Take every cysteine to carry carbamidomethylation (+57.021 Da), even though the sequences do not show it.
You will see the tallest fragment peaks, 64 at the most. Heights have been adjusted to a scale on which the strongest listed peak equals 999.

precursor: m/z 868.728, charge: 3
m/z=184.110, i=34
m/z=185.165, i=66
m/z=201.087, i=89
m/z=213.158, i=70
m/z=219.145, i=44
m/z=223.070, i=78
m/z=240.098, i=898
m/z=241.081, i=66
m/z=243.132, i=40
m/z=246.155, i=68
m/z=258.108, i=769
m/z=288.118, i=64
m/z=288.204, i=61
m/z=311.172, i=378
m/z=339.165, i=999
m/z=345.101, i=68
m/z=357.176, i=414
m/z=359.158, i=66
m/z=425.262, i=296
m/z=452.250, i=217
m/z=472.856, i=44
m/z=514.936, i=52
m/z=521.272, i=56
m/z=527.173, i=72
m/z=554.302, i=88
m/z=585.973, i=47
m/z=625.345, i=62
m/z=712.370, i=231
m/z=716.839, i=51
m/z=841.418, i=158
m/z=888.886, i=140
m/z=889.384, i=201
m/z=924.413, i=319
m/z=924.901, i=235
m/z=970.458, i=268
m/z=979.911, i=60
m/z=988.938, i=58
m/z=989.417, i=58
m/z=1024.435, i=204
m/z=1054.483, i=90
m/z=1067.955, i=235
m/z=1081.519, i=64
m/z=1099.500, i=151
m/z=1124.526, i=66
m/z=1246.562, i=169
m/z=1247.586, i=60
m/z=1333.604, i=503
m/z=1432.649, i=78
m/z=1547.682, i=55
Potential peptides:
1) EQVLSAEAGGDDVSFEEESAEHIR: 0.99
Molecular formula: C108H166N30O45
Calculated monoisotopic mass: 2603.1623 Da
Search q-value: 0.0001
Protein: HP domain-containing protein (TRIADDRAFT_29352, B3S5C5)
Residues: 226-249
Order not shown by the fragments: E1-Q2, G9-D11, I23-R24
Ions assigned: 185.165 -> internal VL-CO; 201.087 -> internal AE; 213.158 -> internal VL; 240.098 -> b2-H2O; 241.081 -> b2-NH3; 258.108 -> b2; 288.118 -> internal SAE; 288.204 -> y2; 339.165 -> b3-H2O; 345.101 -> internal GGDD; 357.176 -> b3; 359.158 -> internal SAEA; 425.262 -> y3; 452.250 -> b4-H2O; 554.302 -> y4; 625.345 -> y5; 712.370 -> y6; 716.839 -> y12 2+; 841.418 -> y7; 888.886 -> y16 2+; 889.384 -> y16 2+ iso1; 924.413 -> y17 2+; 970.458 -> y8; 979.911 -> y18-H2O 2+; 988.938 -> y18 2+; 1024.435 -> y19 2+; 1067.955 -> y20 2+; 1099.500 -> y9; 1246.562 -> y10; 1333.604 -> y11; 1432.649 -> y12; 1547.682 -> y13

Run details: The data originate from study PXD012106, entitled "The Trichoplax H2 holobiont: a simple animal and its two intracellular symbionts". The sample was prepared from Trichoplax sp. H2. FASP digestion of pooled Trichoplax (10 or 30 animals), 0.8-3 ug peptide, nanoLC 75 cm C18 column with 460 min gradient, Q Exactive Plus. Recorded for this sample: material: whole animals. Proteins were subjected to digestion with trypsin. The peptide ions were fragmented by HCD.